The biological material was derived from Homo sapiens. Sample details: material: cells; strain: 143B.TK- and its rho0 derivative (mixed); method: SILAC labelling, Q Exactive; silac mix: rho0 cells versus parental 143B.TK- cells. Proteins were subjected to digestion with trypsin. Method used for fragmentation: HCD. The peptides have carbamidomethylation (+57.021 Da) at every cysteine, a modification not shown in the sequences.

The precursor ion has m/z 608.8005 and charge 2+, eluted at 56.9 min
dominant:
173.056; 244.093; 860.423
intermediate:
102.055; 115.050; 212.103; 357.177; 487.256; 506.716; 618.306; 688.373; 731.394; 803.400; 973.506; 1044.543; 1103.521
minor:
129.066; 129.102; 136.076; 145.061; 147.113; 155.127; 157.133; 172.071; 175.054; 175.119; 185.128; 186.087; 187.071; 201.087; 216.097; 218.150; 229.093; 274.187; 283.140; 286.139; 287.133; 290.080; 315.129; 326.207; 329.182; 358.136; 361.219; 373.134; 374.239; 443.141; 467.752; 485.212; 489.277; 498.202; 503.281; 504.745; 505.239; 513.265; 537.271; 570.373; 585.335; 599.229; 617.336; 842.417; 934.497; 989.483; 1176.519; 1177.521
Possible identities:
#1 (carb)-EALGDAQQSVR 0.99
Modifications: carbamylation on the N-terminus | Elemental formula: C48H81N17O20 | Calculated monoisotopic mass: 1215.5844 Da | Mass error: +1.7 ppm | Protein match: DnaJ homolog subfamily C member 7 (DNAJC7, Q99615) | Species: Homo sapiens | Measured neutral mass: 1215.586 Da
Peak labels: y1 = 175.12, y2 = 274.19, y3 = 361.22, y4 = 489.28, y5 = 617.34, y6 = 688.37, y7 = 803.40, y8 = 860.42, y9 = 973.51, y9(2+) = 487.26, y10 = 1044.54, b1 = 173.06, b2 = 244.09, b3 = 357.18, y8-H2O = 842.42, a1 = 145.06, a2 = 216.10, a3 = 329.18, internal AL-CO = 157.13, internal AL = 185.13, internal DA = 187.07, internal LGD = 286.14, internal DAQ = 315.13, imm. E = 102.06